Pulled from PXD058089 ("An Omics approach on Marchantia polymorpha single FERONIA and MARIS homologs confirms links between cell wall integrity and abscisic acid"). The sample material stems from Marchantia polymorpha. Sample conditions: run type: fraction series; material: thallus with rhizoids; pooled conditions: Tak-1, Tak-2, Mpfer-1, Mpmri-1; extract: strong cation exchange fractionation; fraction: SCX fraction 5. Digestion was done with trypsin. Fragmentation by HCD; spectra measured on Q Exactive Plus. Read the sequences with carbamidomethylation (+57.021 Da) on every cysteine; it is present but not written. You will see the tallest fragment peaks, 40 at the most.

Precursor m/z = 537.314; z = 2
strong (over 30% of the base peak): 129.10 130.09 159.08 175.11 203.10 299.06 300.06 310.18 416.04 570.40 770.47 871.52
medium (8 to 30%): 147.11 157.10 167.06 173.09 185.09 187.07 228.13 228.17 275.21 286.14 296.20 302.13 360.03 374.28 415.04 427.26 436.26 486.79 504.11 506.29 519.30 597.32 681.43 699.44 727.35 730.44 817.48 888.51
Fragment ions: 147.11 y(1) +K | 275.21 y(2) +K | 374.28 y(3) +V | 570.40 y(5) +PV | 699.44 y(6) +E | 770.47 y(7) +A | 871.52 y(8) +T | 436.26 y(8)++ | 486.79 y(9)++ +T | 203.10 b(2) +TT | 129.10 y(1)-H2O | 130.09 y(1)-NH3 | 681.43 y(6)-H2O | 427.26 y(8)-H2O++ | 185.09 b(2)-H2O | 286.14 b(3)-H2O | 175.11 a(2) | 173.09 int. TA | 228.17 int. VK | 296.20 int. PVV | 302.13 int. TAE
Proposed peptides:
#1 TTTAEPVVKK (prob. 99%)
Mods: none
Calculated monoisotopic mass: 1072.6128 Da
Share of listed intensity explained: 56%
From protein: H15 domain-containing protein (AXG93_1855s1010, A0A176VLP1)
Precursor neutral mass: 1072.613 Da
Residues whose order the peaks leave open: P6-V7